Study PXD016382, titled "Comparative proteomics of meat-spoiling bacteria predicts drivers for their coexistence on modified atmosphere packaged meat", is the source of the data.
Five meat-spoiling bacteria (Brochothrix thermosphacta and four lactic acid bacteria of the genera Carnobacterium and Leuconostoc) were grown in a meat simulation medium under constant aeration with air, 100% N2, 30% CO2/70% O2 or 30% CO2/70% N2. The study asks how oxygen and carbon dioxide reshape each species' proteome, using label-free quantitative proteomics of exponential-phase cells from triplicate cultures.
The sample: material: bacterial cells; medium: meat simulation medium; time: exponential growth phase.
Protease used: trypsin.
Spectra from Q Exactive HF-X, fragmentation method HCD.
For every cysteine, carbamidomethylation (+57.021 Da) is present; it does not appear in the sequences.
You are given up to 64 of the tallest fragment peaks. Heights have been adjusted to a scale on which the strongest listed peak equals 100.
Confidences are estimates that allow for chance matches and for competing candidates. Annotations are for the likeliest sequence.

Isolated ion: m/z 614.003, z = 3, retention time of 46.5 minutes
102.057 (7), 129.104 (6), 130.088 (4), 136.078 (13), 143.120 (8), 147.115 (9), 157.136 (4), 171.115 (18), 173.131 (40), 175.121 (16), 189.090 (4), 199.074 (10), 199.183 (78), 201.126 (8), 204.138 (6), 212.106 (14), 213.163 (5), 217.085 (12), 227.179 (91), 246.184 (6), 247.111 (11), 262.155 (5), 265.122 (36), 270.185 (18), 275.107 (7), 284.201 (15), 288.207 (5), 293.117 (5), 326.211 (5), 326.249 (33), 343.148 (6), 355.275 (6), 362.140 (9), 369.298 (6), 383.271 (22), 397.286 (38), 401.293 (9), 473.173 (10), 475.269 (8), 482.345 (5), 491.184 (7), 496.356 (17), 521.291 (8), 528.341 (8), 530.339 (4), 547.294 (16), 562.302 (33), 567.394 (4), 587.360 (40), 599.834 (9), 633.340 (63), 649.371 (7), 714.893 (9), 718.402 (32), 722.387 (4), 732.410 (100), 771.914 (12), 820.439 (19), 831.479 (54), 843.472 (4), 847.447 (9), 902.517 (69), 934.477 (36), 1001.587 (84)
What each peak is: imm E (102.057); y(1)-H2O (129.104); y(1)-NH3 (130.088); y(1) (147.115); a(2) (173.131); b(2) (201.126); y(2) (246.184); a(3) (270.185); y(15)^3 (547.294); y(11)^2 (599.834); y(12)^2 (649.371); y(13)^2 (714.893); y(14)^2 (771.914); y(15)^2 (820.439); b(16)^2 (847.447)
Candidates:
1. SIPNMVVIRPADGN(+0.98)EVK, likely
Precursor neutral mass: 1838.987 Da